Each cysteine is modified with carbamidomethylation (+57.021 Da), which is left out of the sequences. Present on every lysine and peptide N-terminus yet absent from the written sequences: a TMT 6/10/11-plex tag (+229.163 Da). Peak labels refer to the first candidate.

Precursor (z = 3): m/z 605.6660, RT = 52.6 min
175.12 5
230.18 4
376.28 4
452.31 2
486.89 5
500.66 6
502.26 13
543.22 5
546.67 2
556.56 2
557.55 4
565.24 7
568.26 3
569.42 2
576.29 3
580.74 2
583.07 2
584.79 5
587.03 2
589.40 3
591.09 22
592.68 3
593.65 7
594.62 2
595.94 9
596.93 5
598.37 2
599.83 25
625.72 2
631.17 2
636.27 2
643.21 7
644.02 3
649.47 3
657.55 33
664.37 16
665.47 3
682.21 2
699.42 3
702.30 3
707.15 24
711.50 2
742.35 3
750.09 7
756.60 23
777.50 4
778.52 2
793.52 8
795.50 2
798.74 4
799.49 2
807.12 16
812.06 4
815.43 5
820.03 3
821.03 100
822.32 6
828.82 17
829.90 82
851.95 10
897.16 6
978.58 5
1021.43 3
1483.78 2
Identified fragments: nothing assigned
Top candidate: no reliable match

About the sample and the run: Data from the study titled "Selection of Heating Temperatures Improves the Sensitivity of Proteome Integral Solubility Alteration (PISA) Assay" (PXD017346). Sample species: Homo sapiens. The protease used was trypsin. MS instrument: Orbitrap Fusion | fragmentation: CID. The fragment scans are low resolution (about ±0.5 m/z).